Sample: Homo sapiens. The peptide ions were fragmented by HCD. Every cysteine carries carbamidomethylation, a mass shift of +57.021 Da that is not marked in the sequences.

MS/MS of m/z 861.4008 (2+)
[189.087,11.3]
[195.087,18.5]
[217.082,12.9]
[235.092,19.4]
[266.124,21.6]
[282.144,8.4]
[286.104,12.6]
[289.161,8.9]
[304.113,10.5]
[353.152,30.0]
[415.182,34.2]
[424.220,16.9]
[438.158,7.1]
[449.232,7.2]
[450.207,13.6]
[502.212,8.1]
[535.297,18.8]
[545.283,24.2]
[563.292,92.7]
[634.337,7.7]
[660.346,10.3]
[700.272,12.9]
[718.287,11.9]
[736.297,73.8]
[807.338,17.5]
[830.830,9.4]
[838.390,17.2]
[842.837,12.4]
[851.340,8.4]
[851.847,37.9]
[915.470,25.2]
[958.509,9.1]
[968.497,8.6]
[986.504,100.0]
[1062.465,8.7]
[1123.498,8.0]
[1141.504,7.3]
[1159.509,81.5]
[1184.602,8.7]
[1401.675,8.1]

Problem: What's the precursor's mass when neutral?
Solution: The expression (m/z − 1.00728) × 2 evaluates to 1720.787 Da.

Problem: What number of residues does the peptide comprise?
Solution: 18 amino acid residues.

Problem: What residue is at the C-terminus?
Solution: Aspartate (D)

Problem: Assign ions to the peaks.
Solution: y2 +TD = 235.092, y7 = 736.297, y8 +A = 807.338, y11 +PSA = 1062.465, y12 +P = 1159.509, b2 +GH = 195.087, b3 +A = 266.124, b4 +S = 353.152, b5 +P = 450.207, b6 +L = 563.292, b7 +P = 660.346, b10 +PSA = 915.470, b11 +A = 986.504, b13 +PT = 1184.602, y2-H2O = 217.082, y3-H2O = 304.113, y7-H2O = 718.287, y12-H2O = 1141.504, b6-H2O = 545.283, b10-H2O++ = 449.232, b11-H2O = 968.497, a6 = 535.297, a11 = 958.509, internal ST = 189.087, internal PPS = 282.144, internal PTTD = 415.182, internal PPSAA = 424.220, internal PTTDS = 502.212

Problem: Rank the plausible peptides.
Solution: GHASPLPPSAAPTTDSTD [firm, 99%]